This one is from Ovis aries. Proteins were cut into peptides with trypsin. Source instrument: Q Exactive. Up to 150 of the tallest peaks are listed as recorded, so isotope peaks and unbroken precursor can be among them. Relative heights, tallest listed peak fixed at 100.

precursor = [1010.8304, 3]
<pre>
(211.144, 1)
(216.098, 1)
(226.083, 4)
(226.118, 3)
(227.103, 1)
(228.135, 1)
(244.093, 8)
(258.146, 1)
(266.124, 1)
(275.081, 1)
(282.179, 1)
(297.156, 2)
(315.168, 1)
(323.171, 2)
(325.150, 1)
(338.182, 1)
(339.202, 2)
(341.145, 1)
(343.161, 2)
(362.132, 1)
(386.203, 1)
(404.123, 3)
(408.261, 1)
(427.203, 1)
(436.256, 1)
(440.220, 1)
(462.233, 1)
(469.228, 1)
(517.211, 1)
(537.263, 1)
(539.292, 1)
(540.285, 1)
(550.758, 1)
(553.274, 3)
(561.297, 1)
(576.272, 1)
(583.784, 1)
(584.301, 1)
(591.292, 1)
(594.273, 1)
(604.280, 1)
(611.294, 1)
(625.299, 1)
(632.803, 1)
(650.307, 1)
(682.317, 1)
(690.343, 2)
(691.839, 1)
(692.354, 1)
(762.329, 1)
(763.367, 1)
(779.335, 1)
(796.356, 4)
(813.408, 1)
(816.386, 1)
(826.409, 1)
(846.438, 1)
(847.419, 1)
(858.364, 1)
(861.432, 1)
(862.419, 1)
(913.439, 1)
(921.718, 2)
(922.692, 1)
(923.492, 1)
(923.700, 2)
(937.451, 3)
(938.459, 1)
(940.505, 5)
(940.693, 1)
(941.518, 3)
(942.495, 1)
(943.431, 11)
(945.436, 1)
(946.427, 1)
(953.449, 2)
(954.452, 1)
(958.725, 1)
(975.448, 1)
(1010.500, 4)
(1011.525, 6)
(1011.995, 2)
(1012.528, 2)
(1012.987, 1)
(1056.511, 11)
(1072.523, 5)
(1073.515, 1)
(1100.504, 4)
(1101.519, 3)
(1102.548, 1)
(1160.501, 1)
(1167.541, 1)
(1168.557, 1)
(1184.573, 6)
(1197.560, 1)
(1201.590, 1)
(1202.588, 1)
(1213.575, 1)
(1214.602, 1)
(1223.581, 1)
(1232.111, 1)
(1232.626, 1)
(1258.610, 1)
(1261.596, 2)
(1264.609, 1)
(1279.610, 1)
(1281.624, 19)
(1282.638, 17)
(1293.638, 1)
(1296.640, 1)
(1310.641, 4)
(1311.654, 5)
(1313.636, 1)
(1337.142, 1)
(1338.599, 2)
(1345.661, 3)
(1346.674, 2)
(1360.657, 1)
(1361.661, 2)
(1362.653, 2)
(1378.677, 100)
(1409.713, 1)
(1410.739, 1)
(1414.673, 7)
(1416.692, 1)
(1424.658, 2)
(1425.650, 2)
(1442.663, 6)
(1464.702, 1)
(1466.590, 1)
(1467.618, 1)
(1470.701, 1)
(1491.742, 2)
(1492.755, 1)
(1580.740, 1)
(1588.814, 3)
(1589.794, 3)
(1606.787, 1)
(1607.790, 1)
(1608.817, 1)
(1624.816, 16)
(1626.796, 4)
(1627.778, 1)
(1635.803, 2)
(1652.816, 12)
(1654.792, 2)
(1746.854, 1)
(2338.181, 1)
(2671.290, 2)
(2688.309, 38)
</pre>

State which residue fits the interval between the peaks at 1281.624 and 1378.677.
The distance between the peaks is 97.053, which fits the residue mass of proline (P), 97.053.

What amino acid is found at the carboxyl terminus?
R (arginine).

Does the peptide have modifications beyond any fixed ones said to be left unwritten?
No, none to report.

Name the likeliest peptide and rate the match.
ENVPENNRPATGYPLPPQIFNESQYR [confident]

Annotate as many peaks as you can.
338.182 → y2
553.274 → y4
682.317 → y5
796.356 → y6
943.431 → y7
1056.511 → y8
1184.573 → y9
1281.624 → y10
1378.677 → y11
1588.814 → y13
2688.309 → y23
244.093 → b2
343.161 → b3
440.220 → b4
953.449 → b8
1279.610 → b12
1442.663 → b13
1652.816 → b15
1167.541 → y9-NH3
583.784 → y9-H2O(2+)
1264.609 → y10-NH3
632.803 → y10-NH3(2+)
1360.657 → y11-H2O
1361.661 → y11-NH3
2671.290 → y23-NH3
226.083 → b2-H2O
325.150 → b3-H2O
779.335 → b7-H2O
1261.596 → b12-H2O
1424.658 → b13-H2O
216.098 → a2
315.168 → a3
1414.673 → a13
1624.816 → a15
211.144 → internal PL
226.118 → internal PQ
227.103 → internal PE
323.171 → internal PPQ
339.202 → internal PQI
341.145 → internal PEN
436.256 → internal LPPQ
611.294 → internal PENNR
954.452 → b8 M+1
1282.638 → y10 M+1
1362.653 → y11-NH3 M+1
1425.650 → b13-H2O M+1

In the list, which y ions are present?
y2, y4, y5, y6, y7, y8, y9, y10, y11, y13 and y23.